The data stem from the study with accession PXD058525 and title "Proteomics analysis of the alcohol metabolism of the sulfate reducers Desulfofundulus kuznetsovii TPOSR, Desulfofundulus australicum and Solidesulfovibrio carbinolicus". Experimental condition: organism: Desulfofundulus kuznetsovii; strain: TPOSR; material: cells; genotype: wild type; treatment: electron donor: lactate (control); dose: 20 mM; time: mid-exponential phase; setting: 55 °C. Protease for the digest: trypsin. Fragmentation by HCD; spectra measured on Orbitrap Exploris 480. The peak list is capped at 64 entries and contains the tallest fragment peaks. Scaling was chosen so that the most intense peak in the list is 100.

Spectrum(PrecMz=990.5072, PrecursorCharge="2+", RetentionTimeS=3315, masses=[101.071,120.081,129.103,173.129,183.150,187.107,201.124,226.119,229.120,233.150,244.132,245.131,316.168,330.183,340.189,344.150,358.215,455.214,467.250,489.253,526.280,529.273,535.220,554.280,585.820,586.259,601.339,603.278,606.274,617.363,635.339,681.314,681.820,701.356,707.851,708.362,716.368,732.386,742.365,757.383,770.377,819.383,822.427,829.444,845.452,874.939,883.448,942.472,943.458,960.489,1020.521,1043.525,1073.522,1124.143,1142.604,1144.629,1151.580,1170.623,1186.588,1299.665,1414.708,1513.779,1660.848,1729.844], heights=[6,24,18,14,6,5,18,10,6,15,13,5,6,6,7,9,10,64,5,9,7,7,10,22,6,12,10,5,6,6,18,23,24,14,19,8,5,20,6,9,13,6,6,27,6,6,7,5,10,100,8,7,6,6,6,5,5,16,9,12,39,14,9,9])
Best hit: DIDKPFLMPIEDVFSIT [0.99]
Chemical formula: C92H142N18O28S; Matched intensity: 63%; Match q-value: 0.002; Termini: one end was not made by the enzyme; Residues whose order the peaks leave open: D1-I2, K4-F6, I16-T17
Ions assigned: 233.150 [y(2)] | 467.250 [y(4)] | 1020.521 [y(9)] | 1151.580 [y(10)] | 229.120 [b(2)] | 344.150 [b(3)] | 716.368 [b(6)] | 829.444 [b(7)] | 960.489 [b(8)] | 529.273 [b(9) 2+] | 1170.623 [b(10)] | 585.820 [b(10) 2+] | 1299.665 [b(11)] | 1414.708 [b(12)] | 707.851 [b(12) 2+] | 1513.779 [b(13)] | 757.383 [b(13) 2+] | 1660.848 [b(14)] | 455.214 [b(4)-NH3] | 942.472 [b(8)-H2O] | 943.458 [b(8)-NH3] | 1729.844 [b(15)-H2O] | 201.124 [a(2)] | 244.132 [int(DK)] | 245.131 [int(PF)] | 340.189 [int(PIE)] | 358.215 [int(PFL)] | 489.253 [int(PFLM)] | 554.280 [int(PIEDV)] | 701.356 [int(PIEDVF)] | 120.081 [Imm-F]